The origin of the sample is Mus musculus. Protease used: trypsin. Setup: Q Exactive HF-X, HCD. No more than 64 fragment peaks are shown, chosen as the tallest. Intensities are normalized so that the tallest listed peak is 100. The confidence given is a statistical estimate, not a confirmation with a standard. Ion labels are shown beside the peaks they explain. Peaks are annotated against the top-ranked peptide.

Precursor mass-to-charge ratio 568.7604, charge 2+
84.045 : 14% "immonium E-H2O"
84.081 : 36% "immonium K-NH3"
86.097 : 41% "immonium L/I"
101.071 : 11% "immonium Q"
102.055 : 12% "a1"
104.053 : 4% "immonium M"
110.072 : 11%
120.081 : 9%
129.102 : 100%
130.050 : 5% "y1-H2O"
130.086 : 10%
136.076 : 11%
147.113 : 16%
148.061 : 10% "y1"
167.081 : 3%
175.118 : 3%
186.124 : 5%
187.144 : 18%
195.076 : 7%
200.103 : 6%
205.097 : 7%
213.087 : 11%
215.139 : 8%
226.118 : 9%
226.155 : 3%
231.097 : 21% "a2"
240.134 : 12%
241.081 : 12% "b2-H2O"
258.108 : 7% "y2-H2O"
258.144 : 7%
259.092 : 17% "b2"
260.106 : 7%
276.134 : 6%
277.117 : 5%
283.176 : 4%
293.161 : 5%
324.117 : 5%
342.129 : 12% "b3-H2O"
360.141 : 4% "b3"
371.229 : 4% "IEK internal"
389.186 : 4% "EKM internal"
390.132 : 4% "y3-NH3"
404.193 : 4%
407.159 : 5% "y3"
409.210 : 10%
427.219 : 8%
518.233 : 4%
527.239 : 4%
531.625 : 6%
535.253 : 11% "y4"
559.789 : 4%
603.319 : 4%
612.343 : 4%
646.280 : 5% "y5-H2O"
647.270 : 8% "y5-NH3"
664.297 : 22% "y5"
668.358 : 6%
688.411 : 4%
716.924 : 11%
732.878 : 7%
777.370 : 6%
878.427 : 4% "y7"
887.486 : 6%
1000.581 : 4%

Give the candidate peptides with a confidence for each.
EETIEKMQE - very high, 99%